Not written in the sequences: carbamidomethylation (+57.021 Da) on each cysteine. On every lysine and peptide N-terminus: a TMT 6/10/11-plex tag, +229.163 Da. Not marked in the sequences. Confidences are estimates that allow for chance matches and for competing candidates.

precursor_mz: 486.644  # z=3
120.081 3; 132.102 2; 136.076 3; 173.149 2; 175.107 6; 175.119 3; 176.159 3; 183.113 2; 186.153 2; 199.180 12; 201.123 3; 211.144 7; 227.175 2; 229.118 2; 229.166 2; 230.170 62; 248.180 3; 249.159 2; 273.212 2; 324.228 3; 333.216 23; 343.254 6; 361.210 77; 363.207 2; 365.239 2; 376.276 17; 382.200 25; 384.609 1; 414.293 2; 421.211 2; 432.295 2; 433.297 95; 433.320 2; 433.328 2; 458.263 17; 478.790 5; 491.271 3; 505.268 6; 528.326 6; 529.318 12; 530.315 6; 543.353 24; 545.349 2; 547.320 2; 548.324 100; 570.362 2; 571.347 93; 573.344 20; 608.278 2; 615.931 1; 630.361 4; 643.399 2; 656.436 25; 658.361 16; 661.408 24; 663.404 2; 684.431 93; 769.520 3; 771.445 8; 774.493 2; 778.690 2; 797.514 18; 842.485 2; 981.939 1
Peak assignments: 376.28 y(1) +K; 433.30 y(2) +G; 548.32 y(3) +D; 661.41 y(4) +I; 774.49 y(5) +L; 361.21 b(1) +M; 458.26 b(2) +P; 571.35 b(3) +L; 684.43 b(4) +L; 797.51 b(5) +L; 530.32 y(3)-H2O; 643.40 y(4)-H2O; 333.22 a(1); 543.35 a(3); 656.44 a(4); 769.52 a(5); 199.18 LL-CO internal; 201.12 ID-CO internal; 211.14 PL internal; 227.18 LL internal; 229.12 ID internal; 324.23 PLL internal; 230.17 intact tag
Peptide call: MPLLLIDGK (99%)
Modifications: only the fixed ones
Elemental formula: C62[13C]8H122N12[15N]2O16S
Calculated mass: 1456.9093 Da
Share of listed intensity explained: 80%
Bonds covered: 8 of 8
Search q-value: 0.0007
From protein: Lymphocyte cytosolic protein 2 (LCP2, Q13094)
Protein positions: 508-516

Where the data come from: Source organism: Homo sapiens. Experimental condition: material: lung tissue; clinical group: never-smoker lung adenocarcinoma without EGFR or ALK alteration; extract: tryptic peptides, high-pH reversed-phase fraction, global proteome; fraction: 4. Enzymatic digestion was performed using trypsin. Acquisition: HCD on Q Exactive.